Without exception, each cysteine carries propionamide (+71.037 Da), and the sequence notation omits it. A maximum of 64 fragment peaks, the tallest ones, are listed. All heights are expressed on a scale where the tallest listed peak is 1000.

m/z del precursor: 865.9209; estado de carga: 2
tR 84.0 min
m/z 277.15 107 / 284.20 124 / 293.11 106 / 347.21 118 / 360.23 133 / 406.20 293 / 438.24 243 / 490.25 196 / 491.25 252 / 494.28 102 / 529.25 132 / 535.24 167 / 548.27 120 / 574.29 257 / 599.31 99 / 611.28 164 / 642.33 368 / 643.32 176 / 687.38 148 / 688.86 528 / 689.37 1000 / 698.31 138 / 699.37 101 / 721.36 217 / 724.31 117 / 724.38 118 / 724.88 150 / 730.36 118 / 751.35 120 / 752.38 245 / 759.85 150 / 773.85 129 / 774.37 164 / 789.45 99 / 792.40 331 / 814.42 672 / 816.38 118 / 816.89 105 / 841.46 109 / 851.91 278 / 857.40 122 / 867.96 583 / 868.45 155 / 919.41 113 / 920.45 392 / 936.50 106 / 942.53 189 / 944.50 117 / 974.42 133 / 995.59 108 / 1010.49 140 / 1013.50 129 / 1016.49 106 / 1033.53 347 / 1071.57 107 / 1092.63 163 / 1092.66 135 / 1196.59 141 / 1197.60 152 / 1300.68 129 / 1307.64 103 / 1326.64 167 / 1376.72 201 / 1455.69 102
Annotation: y4 at 574.29, y5 at 721.36, y6 at 792.40, y7 at 920.45, y8 at 1033.53, y9 at 1196.59, b2 at 277.15, b3 at 406.20, b4 at 535.24, b5 at 698.31, b8 at 1010.49, y6-H2O at 774.37, y8-NH3 at 1016.49, y10-H2O at 1307.64, precursor-NH3^2+ at 857.40, y9 isotope at 1197.60
Candidates, best first: {"LYEEYLQAFTYYK": 0.99}
Molecular formula: C85H115N15O24
Monoisotopic mass: 1729.8239 Da
Error: +1.9 ppm
Intensity explained: 26%
Bonds covered: 8 of 12
Protein's organism: Homo sapiens
Order taken from the database: L1-Y2, T10-K13

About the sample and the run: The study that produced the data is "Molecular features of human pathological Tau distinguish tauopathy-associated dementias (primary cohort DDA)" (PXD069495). The sample under study is from Homo sapiens. Proteins were proteolysed with trypsin. Which instrument? timsTOF Pro.